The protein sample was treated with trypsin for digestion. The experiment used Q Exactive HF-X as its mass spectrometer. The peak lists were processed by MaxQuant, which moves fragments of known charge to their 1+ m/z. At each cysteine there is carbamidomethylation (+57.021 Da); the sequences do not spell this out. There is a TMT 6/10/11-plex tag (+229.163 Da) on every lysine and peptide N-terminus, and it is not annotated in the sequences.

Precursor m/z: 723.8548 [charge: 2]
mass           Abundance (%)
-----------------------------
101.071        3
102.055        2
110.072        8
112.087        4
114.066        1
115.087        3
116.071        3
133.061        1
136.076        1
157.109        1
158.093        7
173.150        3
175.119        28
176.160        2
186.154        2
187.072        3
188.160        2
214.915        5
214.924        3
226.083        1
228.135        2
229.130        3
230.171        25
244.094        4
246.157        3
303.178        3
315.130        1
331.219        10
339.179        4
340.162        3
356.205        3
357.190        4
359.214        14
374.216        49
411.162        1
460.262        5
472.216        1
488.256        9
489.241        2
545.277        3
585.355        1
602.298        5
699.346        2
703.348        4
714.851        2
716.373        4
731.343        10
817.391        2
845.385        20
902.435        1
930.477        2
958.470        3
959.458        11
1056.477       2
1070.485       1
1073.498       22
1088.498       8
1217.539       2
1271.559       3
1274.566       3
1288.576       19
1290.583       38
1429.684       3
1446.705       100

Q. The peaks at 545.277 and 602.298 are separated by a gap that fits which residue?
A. The residue matching the gap of 57.021 is glycine (G), residue mass 57.021.

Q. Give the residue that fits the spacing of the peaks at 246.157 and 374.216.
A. The spacing of 128.059 matches glutamine (Q), whose residue mass is 128.059.

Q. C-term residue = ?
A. That is arginine (R).

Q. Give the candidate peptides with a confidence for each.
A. EEGGENLDQAR
Confidence: 0.99

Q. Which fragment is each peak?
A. 101.071 (imm Q) | 102.055 (imm E) | 112.087 (imm R-17) | 157.109 (y1-18) | 158.093 (y1-17) | 175.119 (y1) | 187.072 (internal EG) | 226.083 (internal EN-18) | 228.135 (internal NL) | 229.130 (y2-17) | 230.171 (whole tag) | 244.094 (internal EN) | 246.157 (y2) | 315.130 (internal DQA) | 331.219 (a1) | 356.205 (y3-18) | 357.190 (y3-17) | 359.214 (b1) | 374.216 (y3) | 460.262 (a2) | 472.216 (y4-17) | 488.256 (b2) | 489.241 (y4) | 545.277 (b3) | 602.298 (b4) | 699.346 (y6-17) | 703.348 (a5) | 714.851 (prec-18^2) | 716.373 (y6) | 731.343 (b5) | 817.391 (a6) | 845.385 (b6) | 902.435 (y8) | 930.477 (a7) | 958.470 (b7) | 959.458 (y9) | 1056.477 (b8-17) | 1070.485 (y10-18) | 1073.498 (b8) | 1088.498 (y10) | 1446.705 (prec)